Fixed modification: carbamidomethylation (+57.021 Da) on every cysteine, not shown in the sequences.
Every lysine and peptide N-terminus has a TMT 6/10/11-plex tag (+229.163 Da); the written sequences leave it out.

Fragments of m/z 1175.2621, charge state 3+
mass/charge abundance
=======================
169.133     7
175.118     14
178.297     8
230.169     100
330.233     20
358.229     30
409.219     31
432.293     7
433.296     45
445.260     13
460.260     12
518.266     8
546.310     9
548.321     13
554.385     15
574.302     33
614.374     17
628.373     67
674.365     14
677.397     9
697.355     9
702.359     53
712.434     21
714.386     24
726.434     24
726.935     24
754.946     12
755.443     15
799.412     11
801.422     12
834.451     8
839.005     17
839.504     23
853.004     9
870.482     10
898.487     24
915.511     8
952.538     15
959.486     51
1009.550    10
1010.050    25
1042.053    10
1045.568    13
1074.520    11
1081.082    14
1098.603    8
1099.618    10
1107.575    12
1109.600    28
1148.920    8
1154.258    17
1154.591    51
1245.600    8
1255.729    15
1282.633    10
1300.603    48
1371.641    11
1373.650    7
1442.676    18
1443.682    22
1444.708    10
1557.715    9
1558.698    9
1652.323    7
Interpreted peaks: y1 +R 175.118; y4 +SQQ 518.266; y6 +PV 714.386; y7 +S 801.422; y9 +SA 959.486; y10 +D 1074.520; y12 +PE 1300.603; y13 +A 1371.641; y14 +A 1442.676; y15 +D 1557.715; b1 +Q 358.229; b2 +S 445.260; b3 +E 574.302; b4 +Q 702.359; b5 +P 799.412; b6 +V 898.487; b7 +K 1255.729; b7^2 628.373; b9^2 +PV 726.434; b10^2 +G 754.946; b12^2 +PV 853.004; y6-17 697.355; a1 330.233; a3 546.310; a4 674.365; a6 870.482; internal PVK 554.385; tag ion 230.169; b9^2 isotope 726.935; b10^2 isotope 755.443; y14 isotope 1443.682
Ranked matches:
#1 QSEQPVKPVGPVM(+15.99)DDAAPEDSASPVSQQR (prob. 99%)
PTMs: oxidation on M13; Formula: C143[13C]8H245N39[15N]2O53S; Observed mass: 3522.764 Da; Stretches of unproven order: P8-V9, P11-V12, M13-D14, P18-E19, S21-A22, P24-V25, S26-Q28

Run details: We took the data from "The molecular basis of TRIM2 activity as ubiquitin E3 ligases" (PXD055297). The study's record names Homo sapiens and Mus musculus. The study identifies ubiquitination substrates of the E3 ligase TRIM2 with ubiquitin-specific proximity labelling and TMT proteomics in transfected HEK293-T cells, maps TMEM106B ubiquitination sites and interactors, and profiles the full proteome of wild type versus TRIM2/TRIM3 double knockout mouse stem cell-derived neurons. Sample details: method: TMT isobaric labelling, high pH reversed-phase fractionation, nanoLC-MS/MS DDA; fraction: fraction 7. The protein sample was treated with trypsin for digestion. The fragments were produced by HCD.